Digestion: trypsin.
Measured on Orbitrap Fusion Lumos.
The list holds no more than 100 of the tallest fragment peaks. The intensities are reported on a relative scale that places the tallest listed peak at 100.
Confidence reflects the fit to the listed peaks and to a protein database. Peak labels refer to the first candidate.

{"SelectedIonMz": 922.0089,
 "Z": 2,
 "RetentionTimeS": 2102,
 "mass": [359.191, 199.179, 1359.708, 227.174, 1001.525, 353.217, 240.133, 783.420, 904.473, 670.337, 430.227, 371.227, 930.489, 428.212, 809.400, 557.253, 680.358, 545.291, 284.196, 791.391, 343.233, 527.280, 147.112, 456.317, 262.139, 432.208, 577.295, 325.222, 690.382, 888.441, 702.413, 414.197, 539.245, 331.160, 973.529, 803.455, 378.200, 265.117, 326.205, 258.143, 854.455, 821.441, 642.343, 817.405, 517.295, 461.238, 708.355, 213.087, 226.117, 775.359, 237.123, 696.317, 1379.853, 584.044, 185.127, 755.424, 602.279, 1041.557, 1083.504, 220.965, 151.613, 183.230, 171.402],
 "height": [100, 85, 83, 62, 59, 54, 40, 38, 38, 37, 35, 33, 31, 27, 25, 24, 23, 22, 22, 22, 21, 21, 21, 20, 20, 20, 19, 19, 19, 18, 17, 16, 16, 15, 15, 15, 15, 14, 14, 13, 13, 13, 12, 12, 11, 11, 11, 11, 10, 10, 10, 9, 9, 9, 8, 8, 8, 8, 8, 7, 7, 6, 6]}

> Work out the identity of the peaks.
[(147.112, "y1"), (262.139, "y2"), (359.191, "y3"), (430.227, "y4"), (577.295, "y5"), (690.382, "y6"), (803.455, "y7"), (1359.708, "y12"), (680.358, "y12^2"), (227.174, "b2"), (284.196, "b3"), (371.227, "b4"), (783.420, "b8"), (353.217, "b4-18"), (199.179, "a2"), (343.233, "a4"), (755.424, "a8"), (213.087, "int(PD)"), (240.133, "int(KE-18)"), (258.143, "int(KE)"), (331.160, "int(SDK)"), (428.212, "int(PSDK)"), (557.253, "int(PSDKE)"), (670.337, "int(PSDKEI)")]

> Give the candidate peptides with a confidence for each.
IIGSIPSDKEIIFAPDK 0.99

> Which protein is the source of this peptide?
Quinolinate synthase (nadA, A5FCK1), residues 135 to 151.